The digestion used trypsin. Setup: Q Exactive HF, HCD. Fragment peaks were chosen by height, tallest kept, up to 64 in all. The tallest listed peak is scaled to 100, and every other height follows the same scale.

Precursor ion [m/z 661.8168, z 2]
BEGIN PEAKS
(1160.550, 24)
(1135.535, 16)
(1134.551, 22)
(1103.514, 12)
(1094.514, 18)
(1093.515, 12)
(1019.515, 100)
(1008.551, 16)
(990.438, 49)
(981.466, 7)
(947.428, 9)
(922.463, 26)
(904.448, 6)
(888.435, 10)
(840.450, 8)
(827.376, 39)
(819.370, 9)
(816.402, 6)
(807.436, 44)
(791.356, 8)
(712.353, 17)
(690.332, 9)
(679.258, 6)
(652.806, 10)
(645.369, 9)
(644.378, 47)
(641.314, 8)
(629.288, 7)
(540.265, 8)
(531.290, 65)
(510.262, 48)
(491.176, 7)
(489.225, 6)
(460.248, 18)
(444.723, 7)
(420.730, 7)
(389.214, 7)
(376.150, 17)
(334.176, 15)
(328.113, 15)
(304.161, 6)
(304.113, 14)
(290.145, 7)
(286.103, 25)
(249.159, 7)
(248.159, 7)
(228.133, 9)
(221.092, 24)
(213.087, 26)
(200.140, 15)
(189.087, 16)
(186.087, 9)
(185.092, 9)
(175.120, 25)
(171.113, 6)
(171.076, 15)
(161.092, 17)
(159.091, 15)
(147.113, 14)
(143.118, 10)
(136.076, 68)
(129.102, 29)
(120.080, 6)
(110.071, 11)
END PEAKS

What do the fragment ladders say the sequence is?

The 2+ precursor at m/z 661.8168 corresponds to a neutral mass of 1321.619 Da.

y series | from C-terminus | start H2O + H+ (19.018):
y1 175.120: +156.102 = R
y2 290.145: +115.025 = D
y3 389.214: +99.069 = V
y4 460.248: +71.034 = A
y5 531.290: +71.042 = A
y6 644.378: +113.088 = L/I
y7 807.436: +163.058 = Y
y8 922.463: +115.027 = D
y9 1019.515: +97.052 = P
y10 1134.551: +115.036 = D
Last y ion to whole peptide (MH+): 188.08 = a gap that may be G + M, or S + T (this step gives no order)

Beginning at a proton (1.007), read the b ions from the N-terminus:
b2 189.087: +188.080 = a gap that may be G + M, or S + T (this step gives no order)
b3 304.113: +115.026 = D
b(n) 679.258: +375.145 = an open gap

These steps get as far as [gap 188.080]DPDYLAAVDR, leaving the gaps open. Each L may be isoleucine.

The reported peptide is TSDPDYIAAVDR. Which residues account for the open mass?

Gap 188.080 -> TS (188.080)
Calculated mass 1321.615 Da; observed 1321.619 Da.

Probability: 0.99
Fragment matches: y1 = 175.120 | y2 = 290.145 | y3 = 389.214 | y4 = 460.248 | y5 = 531.290 | y6 = 644.378 | y7 = 807.436 | y8 = 922.463 | y9 = 1019.515 | y9++ = 510.262 | y10 = 1134.551 | b2 = 189.087 | b3 = 304.113 | b6 = 679.258 | y8-H2O = 904.448 | b2-H2O = 171.076 | b3-H2O = 286.103 | a2 = 161.092 | prec-H2O++ = 652.806 | int AV-CO = 143.118 | int AV = 171.113 | int DP-CO = 185.092 | int DP = 213.087 | int DPD = 328.113 | int PDY = 376.150 | int DPDY = 491.176 | imm(Y) = 136.076